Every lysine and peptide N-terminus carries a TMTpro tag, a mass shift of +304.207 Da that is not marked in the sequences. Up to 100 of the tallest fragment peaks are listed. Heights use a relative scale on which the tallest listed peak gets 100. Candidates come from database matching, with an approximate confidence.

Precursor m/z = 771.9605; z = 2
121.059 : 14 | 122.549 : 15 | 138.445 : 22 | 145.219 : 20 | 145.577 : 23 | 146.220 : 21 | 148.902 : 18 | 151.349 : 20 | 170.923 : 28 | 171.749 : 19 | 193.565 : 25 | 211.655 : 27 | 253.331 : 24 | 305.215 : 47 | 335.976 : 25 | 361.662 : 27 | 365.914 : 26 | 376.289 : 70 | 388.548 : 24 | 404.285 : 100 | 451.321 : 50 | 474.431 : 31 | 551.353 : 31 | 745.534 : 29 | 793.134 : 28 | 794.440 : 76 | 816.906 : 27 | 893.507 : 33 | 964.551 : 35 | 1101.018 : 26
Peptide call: VFQDVAQK
Reliability: confident, 99%
Competing matches: none found
PTMs: only the fixed ones
Molecular formula: C58[13C]14H117N13[15N]4O19
Error: +0.1 ppm
Cleavages seen: 6 of 7
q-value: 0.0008
Measured neutral mass: 1541.906 Da
Interpreted peaks: 305.215 = whole tag, 376.289 = a1, 404.285 = b1, 451.321 = y1, 551.353 = b2, 794.440 = b4, 893.507 = b5, 964.551 = b6

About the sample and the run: Species sampled: Mus musculus. Sample conditions: strain: Ts65Dn x B6C3F1 offspring; material: cerebral cortex synaptic fraction; extract: Triton-insoluble synaptic fraction. The peptides come from proteins digested with trypsin. Recorded on Orbitrap Fusion.